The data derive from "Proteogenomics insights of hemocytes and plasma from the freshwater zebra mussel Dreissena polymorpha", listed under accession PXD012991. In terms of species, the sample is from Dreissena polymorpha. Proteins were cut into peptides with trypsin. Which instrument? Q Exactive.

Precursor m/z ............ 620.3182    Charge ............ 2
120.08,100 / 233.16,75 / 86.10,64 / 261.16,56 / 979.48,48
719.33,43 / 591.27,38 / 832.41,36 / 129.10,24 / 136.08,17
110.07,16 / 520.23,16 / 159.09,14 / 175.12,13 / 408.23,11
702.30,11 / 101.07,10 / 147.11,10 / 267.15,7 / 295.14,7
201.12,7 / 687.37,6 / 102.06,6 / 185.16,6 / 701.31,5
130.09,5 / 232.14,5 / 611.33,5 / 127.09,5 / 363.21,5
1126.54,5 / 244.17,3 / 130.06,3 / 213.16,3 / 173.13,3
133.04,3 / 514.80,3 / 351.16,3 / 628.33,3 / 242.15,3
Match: LFFLQAC(+57.02)QGR
Match probability: 0.99
Also possible: none
Chemical formula: C56H86N16O14S
Theoretical neutral mass: 1238.6230 Da
Backbone bonds with an ion: 8 of 9
Protein: Caspase-8 (DPMN_182807, A0A9D4DGD4)
Location: 167-176
Taxon: Dreissena polymorpha
Neutral mass: 1238.622 Da
Residues the ladder does not order: C7-Q8
Assigned peaks: 175.12 is y1, 232.14 is y2, 520.23 is y4, 591.27 is y5, 719.33 is y6, 832.41 is y7, 979.48 is y8, 1126.54 is y9, 261.16 is b2, 408.23 is b3, 702.30 is y6-17, 233.16 is a2, 242.15 is internal LQ, 267.15 is internal FF-28, 295.14 is internal FF, 86.10 is imm(L/I), 101.07 is imm(Q), 120.08 is imm(F), 133.04 is imm(C(cam))